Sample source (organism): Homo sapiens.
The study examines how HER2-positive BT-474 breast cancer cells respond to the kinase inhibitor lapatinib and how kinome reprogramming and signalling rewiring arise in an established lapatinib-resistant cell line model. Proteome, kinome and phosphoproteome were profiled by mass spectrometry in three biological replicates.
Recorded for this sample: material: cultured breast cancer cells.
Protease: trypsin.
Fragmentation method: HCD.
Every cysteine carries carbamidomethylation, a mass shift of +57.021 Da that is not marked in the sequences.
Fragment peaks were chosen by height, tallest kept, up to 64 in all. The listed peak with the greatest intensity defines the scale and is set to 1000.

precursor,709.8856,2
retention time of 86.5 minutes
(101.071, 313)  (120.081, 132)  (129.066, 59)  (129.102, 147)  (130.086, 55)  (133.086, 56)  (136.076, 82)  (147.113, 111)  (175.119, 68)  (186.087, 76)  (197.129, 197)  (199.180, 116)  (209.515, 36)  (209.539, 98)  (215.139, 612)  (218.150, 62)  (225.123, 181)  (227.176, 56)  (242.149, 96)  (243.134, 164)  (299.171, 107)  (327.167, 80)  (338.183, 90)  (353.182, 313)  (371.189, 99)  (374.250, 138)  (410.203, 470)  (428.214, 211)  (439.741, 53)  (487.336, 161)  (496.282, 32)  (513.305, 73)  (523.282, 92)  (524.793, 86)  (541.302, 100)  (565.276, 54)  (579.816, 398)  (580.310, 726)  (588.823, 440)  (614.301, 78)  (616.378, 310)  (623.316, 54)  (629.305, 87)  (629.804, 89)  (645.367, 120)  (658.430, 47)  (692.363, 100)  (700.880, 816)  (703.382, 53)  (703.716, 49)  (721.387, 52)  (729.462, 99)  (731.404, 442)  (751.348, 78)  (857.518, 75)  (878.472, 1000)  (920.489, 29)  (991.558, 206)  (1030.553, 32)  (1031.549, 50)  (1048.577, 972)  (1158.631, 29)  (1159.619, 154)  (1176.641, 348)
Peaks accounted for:
y1	147.113
y2	218.150
y3	374.250
y4	487.336
y5	616.378
y6	731.404
y7	878.472
y7(2+)	439.741
y8	991.558
y8(2+)	496.282
y9	1048.577
y9(2+)	524.793
y10	1176.641
y10(2+)	588.823
y11(2+)	645.367
b2	243.134
b3	371.189
b4	428.214
b5	541.302
y1-H2O	129.102
y1-NH3	130.086
y9-NH3	1031.549
y10-H2O	1158.631
y10-NH3	1159.619
y10-H2O(2+)	579.816
y10-NH3(2+)	580.310
b2-H2O	225.123
b3-H2O	353.182
b4-H2O	410.203
b5-H2O	523.282
a2	215.139
a5	513.305
prec-H2O(2+)	700.880
internal-QG	186.087
internal-IQ	242.149
internal-IQG	299.171
immonium Q	101.071
immonium F	120.081
Matches:
1) EIQGLFDELRAK: near certain
Calculated monoisotopic mass: 1417.7565 Da
Matched intensity: 84%